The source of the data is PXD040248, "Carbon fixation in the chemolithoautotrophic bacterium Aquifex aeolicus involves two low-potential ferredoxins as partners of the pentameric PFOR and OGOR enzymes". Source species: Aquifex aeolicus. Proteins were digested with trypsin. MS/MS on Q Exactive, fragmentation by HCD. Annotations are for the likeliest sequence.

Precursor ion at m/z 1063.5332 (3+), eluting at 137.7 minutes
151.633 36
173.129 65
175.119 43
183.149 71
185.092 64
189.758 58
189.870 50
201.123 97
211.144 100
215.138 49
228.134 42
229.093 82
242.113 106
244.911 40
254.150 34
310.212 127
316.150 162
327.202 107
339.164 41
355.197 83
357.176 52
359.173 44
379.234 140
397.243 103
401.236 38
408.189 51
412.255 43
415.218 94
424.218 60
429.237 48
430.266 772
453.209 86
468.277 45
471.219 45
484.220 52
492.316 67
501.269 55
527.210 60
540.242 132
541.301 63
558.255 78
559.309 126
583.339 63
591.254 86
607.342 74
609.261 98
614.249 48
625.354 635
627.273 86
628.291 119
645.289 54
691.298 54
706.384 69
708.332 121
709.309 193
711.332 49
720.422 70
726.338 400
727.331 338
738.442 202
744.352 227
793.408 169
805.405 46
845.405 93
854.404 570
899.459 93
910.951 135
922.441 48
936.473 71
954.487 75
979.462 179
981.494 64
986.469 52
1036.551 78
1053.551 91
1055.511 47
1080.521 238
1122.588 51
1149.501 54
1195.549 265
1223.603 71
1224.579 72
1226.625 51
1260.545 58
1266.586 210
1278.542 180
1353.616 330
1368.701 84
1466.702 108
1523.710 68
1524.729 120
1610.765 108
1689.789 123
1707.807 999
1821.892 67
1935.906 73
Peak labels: 173.129 -> internal-SI-CO; 183.149 -> internal-PI-CO; 185.092 -> internal-PS; 201.123 -> internal-SI; 211.144 -> internal-PI; 215.138 -> a2; 228.134 -> internal-IN; 229.093 -> internal-NN; 242.113 -> internal-PSG; 310.212 -> internal-VPI; 316.150 -> internal-SID; 339.164 -> b3-H2O; 355.197 -> internal-IPSG; 357.176 -> b3; 397.243 -> internal-SVPI; 412.255 -> y4-H2O; 415.218 -> internal-VSID; 429.237 -> internal-SIDI; 430.266 -> y4; 453.209 -> b4-H2O; 471.219 -> b4; 540.242 -> b5-H2O; 541.301 -> y5-H2O; 558.255 -> b5; 559.309 -> y5; 625.354 -> internal-PIVSID; 627.273 -> b6-H2O; 645.289 -> b6; 706.384 -> y6; 726.338 -> b7-H2O; 727.331 -> b7-NH3; 744.352 -> b7; 793.408 -> y7; 845.405 -> y17-H2O 2+; 854.404 -> y17 2+; 910.951 -> y18 2+; 922.441 -> y8; 936.473 -> b9-H2O; 954.487 -> b9; 979.462 -> y9; 1053.551 -> b10; 1080.521 -> y10; 1122.588 -> b11-H2O; 1195.549 -> y11; 1266.586 -> y12; 1353.616 -> y13; 1368.701 -> b13; 1466.702 -> y14; 1523.710 -> y15; 1610.765 -> y16; 1689.789 -> y17-H2O; 1707.807 -> y17; 1935.906 -> y19
Best match: EINNSSVPIVSIDIPSGLSADTGESFEPSVK, 0.99
Modifications: none; Theoretical neutral mass: 3187.5772 Da; Error: +0.2 ppm; Share of listed intensity explained: 73%; Taxon: Aquifex aeolicus; Observed mass: 3187.578 Da